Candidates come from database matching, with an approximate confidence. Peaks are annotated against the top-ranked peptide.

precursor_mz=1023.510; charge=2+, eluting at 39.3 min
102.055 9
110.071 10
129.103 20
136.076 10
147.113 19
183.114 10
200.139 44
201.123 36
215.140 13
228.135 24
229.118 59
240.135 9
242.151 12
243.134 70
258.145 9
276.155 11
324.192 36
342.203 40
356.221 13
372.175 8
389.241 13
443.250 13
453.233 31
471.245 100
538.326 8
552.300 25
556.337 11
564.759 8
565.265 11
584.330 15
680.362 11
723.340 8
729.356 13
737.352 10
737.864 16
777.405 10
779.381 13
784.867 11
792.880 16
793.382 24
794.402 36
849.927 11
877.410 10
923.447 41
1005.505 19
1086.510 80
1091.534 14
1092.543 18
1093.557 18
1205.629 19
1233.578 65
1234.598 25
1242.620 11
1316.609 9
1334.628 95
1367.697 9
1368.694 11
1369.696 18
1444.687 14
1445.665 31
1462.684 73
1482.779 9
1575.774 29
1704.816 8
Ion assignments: 471.25 b4; 1334.63 y10; 1086.51 y8; 1462.68 y11; 243.13 internal-LE; 1233.58 y9; 229.12 b2; 923.45 y7; 342.20 b3; 324.19 b3-H2O; 794.40 y6; 201.12 a2; 1445.67 y11-NH3; 453.23 b4-H2O; 1575.77 y12; 1234.60 b10-H2O; 552.30 y4; 129.10 y1-H2O; 147.11 y1; 584.33 b5; 1444.69 y11-H2O; 215.14 internal-LE-CO; 779.38 y12-H2O 2+; 356.22 internal-LEI; 389.24 y3; 443.25 a4; 242.15 internal-IQ; 276.16 y2; 556.34 a5; 680.36 y5; 136.08 immonium Y; 102.06 a1; 258.15 y2-H2O; 1316.61 y10-H2O; 1704.82 y13; 723.34 y11-NH3 2+
Peptide candidates: {"EVLEIQTFYENQYLEK": "99%"}
PTMs: none | Chemical formula: C94H140N20O31 | Calculated monoisotopic mass: 2044.9993 Da | Bonds covered: 14 of 15 | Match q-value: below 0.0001 | Protein match: tRNA (guanine-N(7)-)-methyltransferase (trmB, F0RD29) | Taxon: Cellulophaga lytica | Observed mass: 2045.005 Da | Residues whose order the peaks leave open: E1-V2

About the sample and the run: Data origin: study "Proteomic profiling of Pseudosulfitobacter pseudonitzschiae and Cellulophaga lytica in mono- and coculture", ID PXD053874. Organisms in this study: Cellulophaga lytica and Pseudosulfitobacter pseudonitzschiae. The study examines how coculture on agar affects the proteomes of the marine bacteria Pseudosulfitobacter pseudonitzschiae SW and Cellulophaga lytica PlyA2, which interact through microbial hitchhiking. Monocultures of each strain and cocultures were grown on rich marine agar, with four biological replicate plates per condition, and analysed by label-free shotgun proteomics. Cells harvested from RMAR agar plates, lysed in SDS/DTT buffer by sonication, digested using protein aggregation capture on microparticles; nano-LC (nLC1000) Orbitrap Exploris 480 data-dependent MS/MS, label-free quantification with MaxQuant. Sample conditions: material: cells from agar colonies; medium: RMAR agar (1.2% agar). Protease for the digest: trypsin. Mass spectrometer Orbitrap Exploris 480, fragmentation HCD.